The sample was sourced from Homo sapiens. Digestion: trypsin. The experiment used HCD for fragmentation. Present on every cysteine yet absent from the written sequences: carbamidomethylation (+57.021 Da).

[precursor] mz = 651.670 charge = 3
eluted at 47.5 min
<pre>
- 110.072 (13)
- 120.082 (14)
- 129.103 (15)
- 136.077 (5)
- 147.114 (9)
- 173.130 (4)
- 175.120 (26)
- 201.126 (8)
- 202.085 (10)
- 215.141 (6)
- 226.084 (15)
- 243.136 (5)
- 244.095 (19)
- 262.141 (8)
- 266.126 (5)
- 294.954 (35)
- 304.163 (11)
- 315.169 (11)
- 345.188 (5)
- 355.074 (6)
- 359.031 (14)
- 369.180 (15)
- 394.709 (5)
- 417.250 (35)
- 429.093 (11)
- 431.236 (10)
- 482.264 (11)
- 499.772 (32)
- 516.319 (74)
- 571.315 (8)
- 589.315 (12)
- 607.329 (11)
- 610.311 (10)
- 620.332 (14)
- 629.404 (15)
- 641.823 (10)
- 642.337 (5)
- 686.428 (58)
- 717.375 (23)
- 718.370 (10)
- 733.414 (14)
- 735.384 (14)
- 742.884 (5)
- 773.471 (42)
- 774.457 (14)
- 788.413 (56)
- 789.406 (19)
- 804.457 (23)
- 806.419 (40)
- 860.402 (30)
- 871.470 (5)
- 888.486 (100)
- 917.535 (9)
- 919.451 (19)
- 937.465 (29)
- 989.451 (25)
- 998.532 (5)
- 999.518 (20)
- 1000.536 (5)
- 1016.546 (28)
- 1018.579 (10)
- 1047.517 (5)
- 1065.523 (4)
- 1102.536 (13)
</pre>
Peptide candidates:
1. ENLLHQAMQN(+0.98)SGIVLER (high, 99%)
Modifications: deamidation on N10
Source protein: Transcription factor E4F1 (E4F1, Q66K89)
Protein positions: 368-384
Organism: Homo sapiens
Neutral mass: 1951.988 Da
Residues the ladder does not order: E1-N2, L3-H5, N10-S11
Annotation: 110.072 = H immonium, 175.120 = y1, 215.141 = LE-CO internal, 226.084 = b2-H2O, 243.136 = LE internal, 244.095 = b2, 266.126 = HQ internal, 304.163 = y2, 394.709 = b7-H2O²⁺, 417.250 = y3, 499.772 = y9-H2O²⁺, 516.319 = y4, 589.315 = b5-H2O, 607.329 = b5, 629.404 = y5, 686.428 = y6, 717.375 = b6-H2O, 735.384 = b6, 788.413 = b7-H2O, 806.419 = b7, 888.486 = y8, 919.451 = b8-H2O, 937.465 = b8, 998.532 = y9-H2O, 999.518 = y9-NH3, 1016.546 = y9, 1047.517 = b9-H2O, 1065.523 = b9